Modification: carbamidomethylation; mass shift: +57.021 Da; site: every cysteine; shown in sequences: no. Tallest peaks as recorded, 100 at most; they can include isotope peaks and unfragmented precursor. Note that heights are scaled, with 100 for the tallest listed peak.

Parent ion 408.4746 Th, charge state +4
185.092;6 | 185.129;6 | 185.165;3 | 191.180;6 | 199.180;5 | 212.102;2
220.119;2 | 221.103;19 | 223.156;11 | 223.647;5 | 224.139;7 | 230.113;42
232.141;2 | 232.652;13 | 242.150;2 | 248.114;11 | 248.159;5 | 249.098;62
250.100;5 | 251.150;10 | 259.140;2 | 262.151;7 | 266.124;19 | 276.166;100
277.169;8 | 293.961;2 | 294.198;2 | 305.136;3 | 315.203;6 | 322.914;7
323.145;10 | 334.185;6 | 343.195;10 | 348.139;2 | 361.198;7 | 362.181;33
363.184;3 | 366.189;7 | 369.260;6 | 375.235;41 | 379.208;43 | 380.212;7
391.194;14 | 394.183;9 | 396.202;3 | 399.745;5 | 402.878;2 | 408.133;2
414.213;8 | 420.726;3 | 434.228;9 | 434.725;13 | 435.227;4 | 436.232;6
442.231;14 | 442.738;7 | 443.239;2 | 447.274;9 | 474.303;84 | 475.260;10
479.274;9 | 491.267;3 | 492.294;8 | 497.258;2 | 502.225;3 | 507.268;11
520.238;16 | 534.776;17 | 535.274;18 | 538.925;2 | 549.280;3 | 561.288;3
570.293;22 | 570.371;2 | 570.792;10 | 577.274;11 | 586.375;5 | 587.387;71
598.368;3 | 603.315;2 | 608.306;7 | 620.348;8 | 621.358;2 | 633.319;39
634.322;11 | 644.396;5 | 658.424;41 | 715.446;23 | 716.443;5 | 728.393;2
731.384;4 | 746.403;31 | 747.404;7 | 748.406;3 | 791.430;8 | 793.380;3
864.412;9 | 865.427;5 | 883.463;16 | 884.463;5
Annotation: 276.166 y2, 391.194 y3, 520.238 y4, 633.319 y5, 746.403 y6, 883.463 y7, 442.231 y7++, 534.776 y9++, 570.293 y10++, 266.124 b2, 379.208 b3, 492.294 b4, 620.348 b6, 259.140 y2-NH3, 502.225 y4-H2O, 728.393 y6-H2O, 497.258 y8-H2O++, 561.288 y10-H2O++, 248.114 b2-H2O, 249.098 b2-NH3, 361.198 b3-H2O, 362.181 b3-NH3, 731.384 b7-NH3, 434.228 b8-H2O++, 434.725 b8-NH3++, 491.267 b9-NH3++, 185.129 IA internal, 223.156 HI-CO internal, 242.150 IAG internal, 251.150 HI internal, 323.145 GQH internal, 394.183 AGQH internal, 436.232 GQHI internal, 250.100 b2-NH3 13C, 277.169 y2 13C, 363.184 b3-NH3 13C, 380.212 b3 13C, 435.227 b8-NH3++ 13C, 535.274 y9++ 13C, 570.792 y10++ 13C, 634.322 y5 13C, 747.404 y6 13C, 748.406 y6 13C2, 884.463 y7 13C
Sequences that fit:
#1 QHIIAGQHILEDTR | 99%
Modified residues: none; Precursor mass error: +6.5 ppm; Matched intensity: 52%; Protein: Stabilin-1 (STAB1, Q9NY15); Protein positions: 423-436; Stretches of unproven order: Q1-H2, T13-R14

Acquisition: The sample analysed here came from Homo sapiens. Recorded for this sample: material: exosomes (extracellular vesicles) from AML blasts; clinical group: acute myeloid leukemia; method: LC-MS/MS, Q Exactive. The proteins had been digested by trypsin. Method used for fragmentation: HCD.